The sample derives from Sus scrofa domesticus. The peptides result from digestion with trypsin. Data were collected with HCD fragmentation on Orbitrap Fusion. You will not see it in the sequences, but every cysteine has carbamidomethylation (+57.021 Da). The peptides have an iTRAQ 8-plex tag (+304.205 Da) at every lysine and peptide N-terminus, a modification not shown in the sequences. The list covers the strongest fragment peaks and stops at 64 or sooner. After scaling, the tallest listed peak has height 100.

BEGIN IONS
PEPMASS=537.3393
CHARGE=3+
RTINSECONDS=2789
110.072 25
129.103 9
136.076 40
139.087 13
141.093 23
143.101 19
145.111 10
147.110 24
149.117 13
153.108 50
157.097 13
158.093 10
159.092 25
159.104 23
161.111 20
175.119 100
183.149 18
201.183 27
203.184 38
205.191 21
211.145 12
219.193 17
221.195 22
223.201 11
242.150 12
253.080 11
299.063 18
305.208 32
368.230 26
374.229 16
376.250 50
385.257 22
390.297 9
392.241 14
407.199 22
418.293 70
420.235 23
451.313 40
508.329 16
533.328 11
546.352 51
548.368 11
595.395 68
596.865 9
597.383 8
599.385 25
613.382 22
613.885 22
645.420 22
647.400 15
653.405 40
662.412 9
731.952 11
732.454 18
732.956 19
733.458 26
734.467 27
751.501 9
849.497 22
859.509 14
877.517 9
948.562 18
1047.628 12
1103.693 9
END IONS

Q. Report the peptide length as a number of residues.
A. Length: 11 residues.

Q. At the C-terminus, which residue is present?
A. It is arginine (R).

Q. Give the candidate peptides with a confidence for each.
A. LQVVDRPLPIR
Assignment confidence: 99%

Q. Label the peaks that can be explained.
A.
| m/z | ion |
|---|---|
| 175.119 | y1 |
| 385.257 | y3 |
| 595.395 | y5 |
| 751.501 | y6 |
| 376.250 | y6²⁺ |
| 596.865 | y10²⁺ |
| 418.293 | b1 |
| 546.352 | b2 |
| 645.420 | b3 |
| 859.509 | b5 |
| 613.382 | b8²⁺ |
| 158.093 | y1-NH3 |
| 368.230 | y3-NH3 |
| 734.467 | y6-NH3 |
| 849.497 | y7-NH3 |
| 948.562 | y8-NH3 |
| 1047.628 | y9-NH3 |
| 653.405 | b9-NH3²⁺ |
| 390.297 | a1 |
| 183.149 | int. PL-CO |
| 211.145 | int. PL |
| 613.885 | b8²⁺ iso1 |

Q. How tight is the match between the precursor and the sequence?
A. The mass error is -1.3 ppm, as the calculated m/z is 537.3400.